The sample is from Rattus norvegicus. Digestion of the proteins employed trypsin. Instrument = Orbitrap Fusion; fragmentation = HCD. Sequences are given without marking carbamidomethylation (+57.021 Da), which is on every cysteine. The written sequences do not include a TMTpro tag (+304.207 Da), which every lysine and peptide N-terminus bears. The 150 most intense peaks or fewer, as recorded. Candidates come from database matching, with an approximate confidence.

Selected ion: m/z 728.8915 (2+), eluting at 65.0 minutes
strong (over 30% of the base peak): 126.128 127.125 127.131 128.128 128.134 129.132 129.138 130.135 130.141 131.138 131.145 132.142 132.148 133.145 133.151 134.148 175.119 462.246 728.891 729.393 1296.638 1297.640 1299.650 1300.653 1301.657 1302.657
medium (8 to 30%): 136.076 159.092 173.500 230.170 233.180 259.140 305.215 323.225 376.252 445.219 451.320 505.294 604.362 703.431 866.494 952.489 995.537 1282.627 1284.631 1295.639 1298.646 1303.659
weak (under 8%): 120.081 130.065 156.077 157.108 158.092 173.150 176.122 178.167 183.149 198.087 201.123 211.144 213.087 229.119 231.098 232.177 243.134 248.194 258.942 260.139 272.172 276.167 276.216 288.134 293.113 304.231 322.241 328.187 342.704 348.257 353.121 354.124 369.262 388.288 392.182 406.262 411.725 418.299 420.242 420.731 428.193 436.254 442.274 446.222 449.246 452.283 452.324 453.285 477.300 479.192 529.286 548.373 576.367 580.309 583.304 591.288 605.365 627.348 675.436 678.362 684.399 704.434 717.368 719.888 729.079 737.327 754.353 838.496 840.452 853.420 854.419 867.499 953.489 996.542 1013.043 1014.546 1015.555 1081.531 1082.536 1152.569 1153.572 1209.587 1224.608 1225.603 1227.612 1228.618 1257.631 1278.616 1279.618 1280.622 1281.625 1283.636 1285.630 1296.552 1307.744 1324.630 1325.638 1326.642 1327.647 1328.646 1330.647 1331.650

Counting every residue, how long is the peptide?
9 amino acid residues.

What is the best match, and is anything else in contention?
#1 AEVVYEWTR - confident

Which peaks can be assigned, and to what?
126.128 → reporter ion
127.125 → reporter ion
127.131 → reporter ion
128.128 → reporter ion
128.134 → reporter ion
129.132 → reporter ion
129.138 → reporter ion
130.135 → reporter ion
130.141 → reporter ion
131.138 → reporter ion
131.145 → reporter ion
132.142 → reporter ion
132.148 → reporter ion
133.145 → reporter ion
133.151 → reporter ion
134.148 → reporter ion
136.076 → imm. Y
157.108 → y1-H2O
158.092 → y1-NH3
159.092 → imm. W
175.119 → y1
176.122 → y1 M+1
259.140 → y2-NH3
276.167 → y2
305.215 → cleaved tag
328.187 → internal EVV
348.257 → a1
376.252 → b1
392.182 → internal VYE
445.219 → y3-NH3
446.222 → y3-NH3 M+1
462.246 → y3
477.300 → a2
479.192 → internal YEW
505.294 → b2
576.367 → a3
591.288 → y4
604.362 → b3
605.365 → b3 M+1
675.436 → a4
703.431 → b4
704.434 → b4 M+1
719.888 → precursor-H2O^2
728.891 → precursor^2
729.393 → precursor^2 M+1
737.327 → y5-NH3
754.353 → y5
838.496 → a5
853.420 → y6
854.419 → y6 M+1
866.494 → b5
867.499 → b5 M+1
952.489 → y7
953.489 → y7 M+1
995.537 → b6
996.542 → b6 M+1
1081.531 → y8
1082.536 → y8 M+1